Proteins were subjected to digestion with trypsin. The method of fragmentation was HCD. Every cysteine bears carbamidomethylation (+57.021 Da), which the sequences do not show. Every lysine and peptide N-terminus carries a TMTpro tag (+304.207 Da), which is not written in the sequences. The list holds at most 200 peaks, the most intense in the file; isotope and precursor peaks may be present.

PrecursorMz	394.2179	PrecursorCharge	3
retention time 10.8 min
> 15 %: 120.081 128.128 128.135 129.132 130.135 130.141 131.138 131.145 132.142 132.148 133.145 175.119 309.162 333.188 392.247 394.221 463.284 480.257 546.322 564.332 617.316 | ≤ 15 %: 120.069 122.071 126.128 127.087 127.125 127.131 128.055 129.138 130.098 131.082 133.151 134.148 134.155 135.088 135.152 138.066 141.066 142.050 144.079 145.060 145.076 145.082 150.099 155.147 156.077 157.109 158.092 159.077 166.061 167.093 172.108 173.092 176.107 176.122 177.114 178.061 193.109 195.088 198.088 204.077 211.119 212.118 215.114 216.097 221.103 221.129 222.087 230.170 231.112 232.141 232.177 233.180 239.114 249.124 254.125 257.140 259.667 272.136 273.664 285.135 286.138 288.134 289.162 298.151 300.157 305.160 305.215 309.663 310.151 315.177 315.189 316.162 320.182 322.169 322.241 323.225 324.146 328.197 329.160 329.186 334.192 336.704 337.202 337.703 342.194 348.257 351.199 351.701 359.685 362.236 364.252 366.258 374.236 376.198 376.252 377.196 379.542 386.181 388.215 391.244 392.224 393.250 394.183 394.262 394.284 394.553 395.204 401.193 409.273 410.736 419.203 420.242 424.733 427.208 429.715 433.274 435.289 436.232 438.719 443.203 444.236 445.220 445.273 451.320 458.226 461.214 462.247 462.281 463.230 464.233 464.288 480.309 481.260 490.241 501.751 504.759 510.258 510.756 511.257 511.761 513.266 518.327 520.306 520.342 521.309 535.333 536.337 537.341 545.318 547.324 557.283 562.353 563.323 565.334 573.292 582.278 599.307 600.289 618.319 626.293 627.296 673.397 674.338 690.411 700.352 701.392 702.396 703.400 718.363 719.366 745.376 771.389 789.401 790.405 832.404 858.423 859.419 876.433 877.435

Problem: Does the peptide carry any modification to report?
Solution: No.

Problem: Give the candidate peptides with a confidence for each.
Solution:
1) SATHFTGR, probability 99%

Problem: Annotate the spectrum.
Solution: y1 (175.119) | y2 (232.141) | y3 (333.188) | y4 (480.257) | y5 (617.316) | y5++ (309.162) | y6 (718.363) | y6++ (359.685) | y7 (789.401) | b1 (392.247) | b2 (463.284) | b3 (564.332) | b4 (701.392) | b4++ (351.199) | b5++ (424.733) | y1-H2O (157.109) | y1-NH3 (158.092) | y2-NH3 (215.114) | y3-H2O (315.177) | y3-NH3 (316.162) | y4-H2O (462.247) | y4-NH3 (463.230) | y5-H2O (599.307) | y5-NH3 (600.289) | y5-H2O++ (300.157) | y6-H2O (700.352) | y7-H2O (771.389) | b2-H2O (445.273) | b3-H2O (546.322) | b4-H2O++ (342.194) | a1 (364.252) | a2 (435.289) | a3 (536.337) | a4 (673.397) | precursor-H2O+++ (388.215) | precursor+++ (394.221) | internal-TG-CO (131.082) | internal-TG-H2O (141.066) | internal-TG (159.077) | internal-AT (173.092) | internal-TH-CO (211.119) | internal-TH-H2O (221.103) | internal-FT-CO (221.129) | internal-FT-H2O (231.112) | internal-TH (239.114) | internal-FT (249.124) | internal-HF-CO (257.140) | internal-HF (285.135) | internal-ATH (310.151) | internal-THF (386.181) | internal-HFTG (443.203) | immonium F (120.081) | intact tag (305.215) | reporter (126.128) | reporter (127.125) | reporter (127.131) | reporter (128.128) | reporter (128.135) | reporter (129.132) | reporter (129.138) | reporter (130.135) | reporter (130.141) | reporter (131.138) | reporter (131.145) | reporter (132.142) | reporter (132.148) | reporter (133.145) | reporter (133.151) | reporter (134.148) | reporter (134.155) | reporter (135.152) | y1 isotope (176.122) | internal-HF isotope (286.138) | y5++ isotope (309.663) | y3 isotope (334.192) | b4++ isotope (351.701) | b1 isotope (393.250) | precursor+++ isotope (394.553) | y4-NH3 isotope (464.233) | b2 isotope (464.288) | y4 isotope (481.260) | a3 isotope (537.341) | b3-H2O isotope (547.324) | b3 isotope (565.334) | y5 isotope (618.319) | b4 isotope (702.396) | b4 2nd isotope (703.400) | y6 isotope (719.366) | y7 isotope (790.405)

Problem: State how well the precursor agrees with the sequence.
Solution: Calc. m/z 394.2180, error -0.2 ppm.

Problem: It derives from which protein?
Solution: NAD(P)H-hydrate epimerase (Naxe, Q8K4Z3), residues 241 to 248.

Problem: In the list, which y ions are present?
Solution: y1, y2, y3, y4, y5, y6 and y7.